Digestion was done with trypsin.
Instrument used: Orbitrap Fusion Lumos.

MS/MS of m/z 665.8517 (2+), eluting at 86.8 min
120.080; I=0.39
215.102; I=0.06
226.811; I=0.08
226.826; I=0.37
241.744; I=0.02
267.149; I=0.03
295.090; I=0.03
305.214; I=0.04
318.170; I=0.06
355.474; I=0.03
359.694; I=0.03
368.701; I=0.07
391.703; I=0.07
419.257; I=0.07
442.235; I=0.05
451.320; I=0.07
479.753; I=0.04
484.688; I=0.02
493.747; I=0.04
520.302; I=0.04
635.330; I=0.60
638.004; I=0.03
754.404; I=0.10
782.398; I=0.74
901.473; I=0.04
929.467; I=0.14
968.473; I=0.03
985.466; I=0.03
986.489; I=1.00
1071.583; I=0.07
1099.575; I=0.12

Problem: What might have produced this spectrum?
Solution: (+304.21)-NTDFFGLVN
Chance of being right: 99%

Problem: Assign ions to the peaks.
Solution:
120.08	imm. F
215.10	y2-NH3
305.21	cleaved tag
419.26	b1
520.30	b2
635.33	b3
754.40	a4
782.40	b4
901.47	a5
929.47	b5
968.47	b6-H2O
986.49	b6
1071.58	a7
1099.58	b7